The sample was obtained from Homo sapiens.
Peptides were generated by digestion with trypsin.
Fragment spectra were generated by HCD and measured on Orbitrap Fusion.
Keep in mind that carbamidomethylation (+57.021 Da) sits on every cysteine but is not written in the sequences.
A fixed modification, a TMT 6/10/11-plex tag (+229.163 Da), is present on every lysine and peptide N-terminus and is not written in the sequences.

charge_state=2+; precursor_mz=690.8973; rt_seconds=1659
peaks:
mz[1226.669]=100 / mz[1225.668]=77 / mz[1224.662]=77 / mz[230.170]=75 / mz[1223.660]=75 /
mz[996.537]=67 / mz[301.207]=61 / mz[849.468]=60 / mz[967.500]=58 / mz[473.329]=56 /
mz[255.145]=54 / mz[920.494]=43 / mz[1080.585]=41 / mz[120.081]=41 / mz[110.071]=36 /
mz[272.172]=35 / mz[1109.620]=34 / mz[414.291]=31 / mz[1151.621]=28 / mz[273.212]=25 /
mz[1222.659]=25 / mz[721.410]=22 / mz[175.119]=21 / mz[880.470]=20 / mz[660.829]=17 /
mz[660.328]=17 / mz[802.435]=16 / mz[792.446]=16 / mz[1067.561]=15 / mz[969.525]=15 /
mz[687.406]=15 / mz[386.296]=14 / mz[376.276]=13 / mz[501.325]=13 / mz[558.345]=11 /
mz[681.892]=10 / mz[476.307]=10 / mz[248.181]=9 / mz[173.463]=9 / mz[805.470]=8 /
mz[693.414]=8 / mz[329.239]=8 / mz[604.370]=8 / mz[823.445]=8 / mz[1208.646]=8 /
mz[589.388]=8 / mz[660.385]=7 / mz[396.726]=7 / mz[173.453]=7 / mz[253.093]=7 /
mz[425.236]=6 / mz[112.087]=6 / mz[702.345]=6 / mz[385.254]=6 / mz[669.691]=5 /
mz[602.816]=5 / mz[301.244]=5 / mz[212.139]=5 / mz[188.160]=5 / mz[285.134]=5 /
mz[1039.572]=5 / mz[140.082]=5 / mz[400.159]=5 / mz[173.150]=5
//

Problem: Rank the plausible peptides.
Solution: AISGYAGFIPR
Confidence: firm

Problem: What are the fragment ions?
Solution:
* 112.087 = imm R-NH3
* 120.081 = imm F
* 175.119 = y1
* 230.170 = whole tag
* 255.145 = y2-NH3
* 272.172 = y2
* 273.212 = a1
* 301.207 = b1
* 385.254 = y3
* 386.296 = a2
* 414.291 = b2
* 473.329 = a3
* 501.325 = b3
* 558.345 = b4
* 660.385 = y6
* 681.892 = p-H2O++
* 693.414 = a5
* 721.410 = b5
* 792.446 = b6
* 823.445 = y7
* 849.468 = b7
* 880.470 = y8
* 967.500 = y9
* 996.537 = b8
* 1080.585 = y10
* 1109.620 = b9
Apparently also in the isolation window: VFITDDFHDM[+15.9949]MPK (3+, m/z 690.69): y1 376.276, b2 476.307, b3 589.388, y3 604.370, b5 805.470, b6 920.494, b7 1067.561